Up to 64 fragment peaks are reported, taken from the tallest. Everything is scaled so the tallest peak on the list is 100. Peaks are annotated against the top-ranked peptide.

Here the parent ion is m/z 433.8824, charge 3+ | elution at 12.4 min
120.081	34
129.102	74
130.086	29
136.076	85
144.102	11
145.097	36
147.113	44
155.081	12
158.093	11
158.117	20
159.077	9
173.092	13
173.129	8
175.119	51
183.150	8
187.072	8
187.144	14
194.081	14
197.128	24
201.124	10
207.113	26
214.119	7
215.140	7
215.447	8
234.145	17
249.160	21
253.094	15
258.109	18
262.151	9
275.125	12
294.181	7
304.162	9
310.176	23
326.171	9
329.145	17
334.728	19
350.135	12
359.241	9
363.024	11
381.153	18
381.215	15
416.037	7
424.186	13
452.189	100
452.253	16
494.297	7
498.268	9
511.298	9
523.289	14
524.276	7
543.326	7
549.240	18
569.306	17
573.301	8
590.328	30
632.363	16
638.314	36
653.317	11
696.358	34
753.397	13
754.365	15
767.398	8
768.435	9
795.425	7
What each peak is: [(452.189, "b5"), (136.076, "immonium Y"), (129.102, "y1-H2O"), (147.113, "y1"), (638.314, "y6"), (130.086, "y1-NH3"), (310.176, "y2"), (381.153, "b4"), (258.109, "DAA internal"), (549.240, "b6"), (329.145, "DAAA internal"), (452.253, "y4"), (381.215, "y3"), (253.094, "b2"), (523.289, "y5"), (275.125, "b6++"), (326.171, "PID internal"), (262.151, "y5++"), (524.276, "y11++"), (214.119, "AAA internal")]
Assignment: DHAGAPIDAAAYK [high, 99%]
PTMs: none; Calculated monoisotopic mass: 1298.6255 Da; Mass error: -0.1 ppm; Share of listed intensity explained: 47%; Cleavages seen: 10 of 12; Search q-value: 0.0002

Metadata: Enzyme used for proteolysis: trypsin. The spectra come from Q Exactive HF, and fragmentation was by HCD.